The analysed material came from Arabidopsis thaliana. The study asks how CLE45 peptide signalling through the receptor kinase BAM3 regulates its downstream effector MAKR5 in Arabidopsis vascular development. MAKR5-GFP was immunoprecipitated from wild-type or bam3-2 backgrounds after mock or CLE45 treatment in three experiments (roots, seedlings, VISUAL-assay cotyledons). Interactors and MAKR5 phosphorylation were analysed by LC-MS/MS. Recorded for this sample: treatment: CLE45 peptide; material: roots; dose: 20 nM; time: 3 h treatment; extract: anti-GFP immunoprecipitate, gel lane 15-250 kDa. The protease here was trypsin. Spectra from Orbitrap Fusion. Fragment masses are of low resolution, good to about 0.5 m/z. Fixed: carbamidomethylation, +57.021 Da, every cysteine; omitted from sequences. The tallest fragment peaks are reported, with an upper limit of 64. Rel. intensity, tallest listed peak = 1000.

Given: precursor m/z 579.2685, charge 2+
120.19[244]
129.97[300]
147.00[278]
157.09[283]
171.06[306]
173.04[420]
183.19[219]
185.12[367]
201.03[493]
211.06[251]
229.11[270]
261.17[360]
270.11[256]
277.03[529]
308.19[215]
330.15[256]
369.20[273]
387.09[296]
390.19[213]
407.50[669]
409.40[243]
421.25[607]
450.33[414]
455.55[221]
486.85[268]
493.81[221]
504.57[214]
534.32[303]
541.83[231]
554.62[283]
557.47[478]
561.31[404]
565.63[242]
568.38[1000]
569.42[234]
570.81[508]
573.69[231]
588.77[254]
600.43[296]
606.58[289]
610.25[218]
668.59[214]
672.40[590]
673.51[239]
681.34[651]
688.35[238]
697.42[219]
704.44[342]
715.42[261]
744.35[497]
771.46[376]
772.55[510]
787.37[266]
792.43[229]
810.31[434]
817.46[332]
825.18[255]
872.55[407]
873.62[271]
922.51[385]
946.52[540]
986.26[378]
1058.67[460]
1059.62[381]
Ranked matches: {"EAFEIFCNK": "99%"}
Mods: only the fixed ones
Elemental formula: C52H76N12O16S
Calculated monoisotopic mass: 1156.5223 Da
Precursor mass error: +0.1 ppm
Matched intensity: 25%
Measured neutral mass: 1156.522 Da
Peak assignments:
120.19	imm(F)
147.00	y1+
173.04	a2+
183.19	b2-H2O+
201.03	b2+
261.17	y2+
330.15	b3-H2O+
421.25	y3+
568.38	y4+
569.42	y4+ M+1
681.34	y5+
792.43	y6-H2O+
810.31	y6+